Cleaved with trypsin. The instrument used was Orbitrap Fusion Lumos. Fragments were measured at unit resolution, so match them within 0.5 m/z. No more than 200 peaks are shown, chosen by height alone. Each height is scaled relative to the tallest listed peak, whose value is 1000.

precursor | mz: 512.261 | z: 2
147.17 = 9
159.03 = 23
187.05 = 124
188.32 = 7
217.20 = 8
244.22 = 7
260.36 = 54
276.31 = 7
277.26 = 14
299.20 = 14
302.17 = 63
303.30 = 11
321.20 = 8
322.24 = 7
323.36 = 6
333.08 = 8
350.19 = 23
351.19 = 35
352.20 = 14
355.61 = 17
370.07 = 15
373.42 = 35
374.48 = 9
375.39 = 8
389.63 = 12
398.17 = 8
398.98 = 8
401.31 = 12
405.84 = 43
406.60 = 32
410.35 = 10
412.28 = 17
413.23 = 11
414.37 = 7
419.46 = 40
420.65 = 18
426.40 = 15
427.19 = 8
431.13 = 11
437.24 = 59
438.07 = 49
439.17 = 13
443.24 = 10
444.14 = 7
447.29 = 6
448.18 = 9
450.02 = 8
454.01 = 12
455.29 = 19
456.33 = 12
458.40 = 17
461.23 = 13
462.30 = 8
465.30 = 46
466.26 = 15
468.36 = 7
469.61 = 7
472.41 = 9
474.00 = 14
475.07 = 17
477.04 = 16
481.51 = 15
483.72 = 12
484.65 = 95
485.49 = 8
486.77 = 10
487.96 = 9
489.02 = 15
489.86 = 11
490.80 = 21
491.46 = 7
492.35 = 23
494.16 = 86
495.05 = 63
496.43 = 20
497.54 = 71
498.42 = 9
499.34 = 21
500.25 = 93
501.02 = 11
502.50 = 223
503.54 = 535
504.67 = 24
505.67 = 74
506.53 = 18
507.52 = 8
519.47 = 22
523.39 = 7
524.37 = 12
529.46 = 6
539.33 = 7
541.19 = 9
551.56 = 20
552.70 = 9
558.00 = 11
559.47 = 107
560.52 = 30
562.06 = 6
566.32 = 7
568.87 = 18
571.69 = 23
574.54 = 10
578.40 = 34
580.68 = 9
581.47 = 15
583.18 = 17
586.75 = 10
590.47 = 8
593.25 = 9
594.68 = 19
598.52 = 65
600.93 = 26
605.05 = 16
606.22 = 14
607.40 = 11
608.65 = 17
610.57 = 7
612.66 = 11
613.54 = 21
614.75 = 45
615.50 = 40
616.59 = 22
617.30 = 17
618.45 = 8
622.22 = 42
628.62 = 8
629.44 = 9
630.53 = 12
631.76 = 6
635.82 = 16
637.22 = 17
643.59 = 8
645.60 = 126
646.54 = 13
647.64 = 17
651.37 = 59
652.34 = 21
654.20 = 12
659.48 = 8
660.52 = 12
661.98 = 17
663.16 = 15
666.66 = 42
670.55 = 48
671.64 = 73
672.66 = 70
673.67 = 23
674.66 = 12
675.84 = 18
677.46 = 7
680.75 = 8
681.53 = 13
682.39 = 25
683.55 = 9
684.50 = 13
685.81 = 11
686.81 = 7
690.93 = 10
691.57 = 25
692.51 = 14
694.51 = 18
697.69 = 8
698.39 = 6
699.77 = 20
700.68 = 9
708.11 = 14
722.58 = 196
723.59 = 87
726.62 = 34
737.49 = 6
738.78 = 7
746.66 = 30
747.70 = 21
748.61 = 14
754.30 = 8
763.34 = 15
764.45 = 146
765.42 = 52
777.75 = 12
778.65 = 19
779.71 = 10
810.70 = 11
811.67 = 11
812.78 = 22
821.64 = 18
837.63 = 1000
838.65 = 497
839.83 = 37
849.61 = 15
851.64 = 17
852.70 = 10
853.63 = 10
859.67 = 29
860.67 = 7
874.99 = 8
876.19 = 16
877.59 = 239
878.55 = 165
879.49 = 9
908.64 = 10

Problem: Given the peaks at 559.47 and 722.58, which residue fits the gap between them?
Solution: Delta = 163.11; match: tyrosine (Y) (residue mass 163.06).

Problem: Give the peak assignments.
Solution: 837.63 y6+ | 503.54 prec-H2O++ | 838.65 y6+ M+1 | 877.59 b7+ | 722.58 y5+ | 878.55 b7+ M+1 | 764.45 b6+ | 187.05 b2+ | 559.47 y4+ | 723.59 y5+ M+1 | 302.17 b3+ | 437.24 a4+ | 651.37 b5+ | 260.36 y2+ | 765.42 b6+ M+1 | 465.30 b4+ | 373.42 y3+ | 560.52 y4+ M+1 | 652.34 b5+ M+1 | 466.26 b4+ M+1 | 374.48 y3+ M+1

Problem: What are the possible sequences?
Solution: GEDYWIIK (prob. 99%)

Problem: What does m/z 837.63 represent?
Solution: Ion: y6+. m/z: 837.63. Corresponds to the last 6 residues (DYWIIK), charge 1+.

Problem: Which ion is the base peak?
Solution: Ion: y6+. m/z: 837.63. Corresponds to the last 6 residues (DYWIIK), charge 1+.

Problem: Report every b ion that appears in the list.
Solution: b2, b3, b4, b5, b6 and b7.